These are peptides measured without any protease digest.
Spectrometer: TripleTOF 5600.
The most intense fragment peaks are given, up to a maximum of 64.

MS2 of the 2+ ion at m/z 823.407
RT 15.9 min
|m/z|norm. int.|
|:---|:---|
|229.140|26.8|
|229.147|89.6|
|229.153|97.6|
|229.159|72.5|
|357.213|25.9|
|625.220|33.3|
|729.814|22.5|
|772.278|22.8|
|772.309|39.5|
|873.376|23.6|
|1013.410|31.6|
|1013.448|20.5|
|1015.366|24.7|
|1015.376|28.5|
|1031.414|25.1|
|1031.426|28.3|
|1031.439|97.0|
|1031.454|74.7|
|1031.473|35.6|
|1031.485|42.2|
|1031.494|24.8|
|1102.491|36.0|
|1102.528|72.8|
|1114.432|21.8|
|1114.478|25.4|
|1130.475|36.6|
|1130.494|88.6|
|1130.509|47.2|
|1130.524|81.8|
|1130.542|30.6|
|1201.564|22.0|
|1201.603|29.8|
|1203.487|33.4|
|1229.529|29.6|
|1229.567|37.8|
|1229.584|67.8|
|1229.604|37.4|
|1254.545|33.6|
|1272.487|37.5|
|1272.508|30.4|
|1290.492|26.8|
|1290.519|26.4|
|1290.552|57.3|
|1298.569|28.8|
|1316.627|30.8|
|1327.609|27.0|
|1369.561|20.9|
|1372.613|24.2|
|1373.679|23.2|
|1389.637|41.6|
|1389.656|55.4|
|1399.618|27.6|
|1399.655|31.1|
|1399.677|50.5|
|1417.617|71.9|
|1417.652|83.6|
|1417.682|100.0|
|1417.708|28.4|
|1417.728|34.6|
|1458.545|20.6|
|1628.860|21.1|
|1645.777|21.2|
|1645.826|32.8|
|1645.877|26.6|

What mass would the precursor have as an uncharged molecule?
Applying (m/z − 1.00728) × 2 yields 1644.799 Da.

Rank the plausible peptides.
RNDQEETTGVVSTPL
Reliability: 99%
Close rivals: none close

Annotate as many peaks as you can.
229.15 y2, 357.21 internal TGVV, 772.31 b6, 873.38 b7, 1013.41 b9-H2O, 1031.44 b9, 1130.51 b10, 1229.58 b11, 1316.63 b12, 1389.66 a13, 1399.66 b13-H2O, 1417.65 b13

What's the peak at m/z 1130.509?
That peak, m/z 1130.509, is b10: the first 10 residues (RNDQEETTGV), charge 1+.